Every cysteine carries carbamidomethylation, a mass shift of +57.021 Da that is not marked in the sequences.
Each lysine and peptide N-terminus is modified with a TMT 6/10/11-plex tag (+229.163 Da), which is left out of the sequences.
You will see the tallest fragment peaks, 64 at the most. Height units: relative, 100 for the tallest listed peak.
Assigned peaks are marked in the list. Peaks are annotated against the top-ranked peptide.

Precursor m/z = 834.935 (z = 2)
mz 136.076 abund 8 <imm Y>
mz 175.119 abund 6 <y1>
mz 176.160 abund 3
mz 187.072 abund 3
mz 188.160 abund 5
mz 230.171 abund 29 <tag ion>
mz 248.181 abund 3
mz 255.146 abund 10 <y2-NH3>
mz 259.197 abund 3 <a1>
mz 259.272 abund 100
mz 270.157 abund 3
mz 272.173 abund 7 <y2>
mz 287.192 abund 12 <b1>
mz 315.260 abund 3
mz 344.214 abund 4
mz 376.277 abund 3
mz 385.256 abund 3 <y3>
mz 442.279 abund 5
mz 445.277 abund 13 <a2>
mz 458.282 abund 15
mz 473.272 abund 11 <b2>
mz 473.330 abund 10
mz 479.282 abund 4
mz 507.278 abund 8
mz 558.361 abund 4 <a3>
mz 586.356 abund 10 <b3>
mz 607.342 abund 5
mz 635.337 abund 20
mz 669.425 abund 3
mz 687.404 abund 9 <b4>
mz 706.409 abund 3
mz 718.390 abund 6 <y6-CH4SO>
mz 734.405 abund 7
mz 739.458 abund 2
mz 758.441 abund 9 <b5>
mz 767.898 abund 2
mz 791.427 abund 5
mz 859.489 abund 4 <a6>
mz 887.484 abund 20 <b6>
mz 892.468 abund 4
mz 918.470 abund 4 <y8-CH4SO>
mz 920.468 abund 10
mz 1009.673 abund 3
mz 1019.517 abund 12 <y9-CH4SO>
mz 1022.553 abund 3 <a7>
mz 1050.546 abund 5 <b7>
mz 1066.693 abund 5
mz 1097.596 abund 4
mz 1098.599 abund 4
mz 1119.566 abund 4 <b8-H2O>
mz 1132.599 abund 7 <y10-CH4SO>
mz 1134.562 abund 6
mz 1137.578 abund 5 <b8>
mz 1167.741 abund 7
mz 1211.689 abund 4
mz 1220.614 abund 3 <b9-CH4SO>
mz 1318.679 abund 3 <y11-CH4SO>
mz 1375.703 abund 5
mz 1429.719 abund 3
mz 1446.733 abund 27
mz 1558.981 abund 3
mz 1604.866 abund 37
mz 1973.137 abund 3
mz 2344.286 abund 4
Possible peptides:
* GWITAEYSM(ox)LPR | 0.99
Modifications: oxidation on M9
Elemental formula: C73[13C]4H118N17[15N]O21S
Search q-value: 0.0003
Protein match: Ribonuclease PH (rph, P28619)
Residues: 57-68
Likely interfering peptide: GGYQVGEVDSITGPLIGRPK, charge 3, m/z 834.48; its peaks: b2 344.214, y1 376.277, y2 473.330, b3 507.278, b4 635.337, b5 734.405, b6 791.427, b7 920.468, y7 1009.673, y8 1066.693, b9 1134.562, y9 1167.741

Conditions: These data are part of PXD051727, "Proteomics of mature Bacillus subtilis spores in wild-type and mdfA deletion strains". In terms of species, the sample is from Bacillus subtilis PY79. The sample: strain: PY79; material: mature spores; extract: high pH reversed-phase peptide fraction; fraction: 5. The protease used was trypsin. The instrument was Orbitrap Fusion.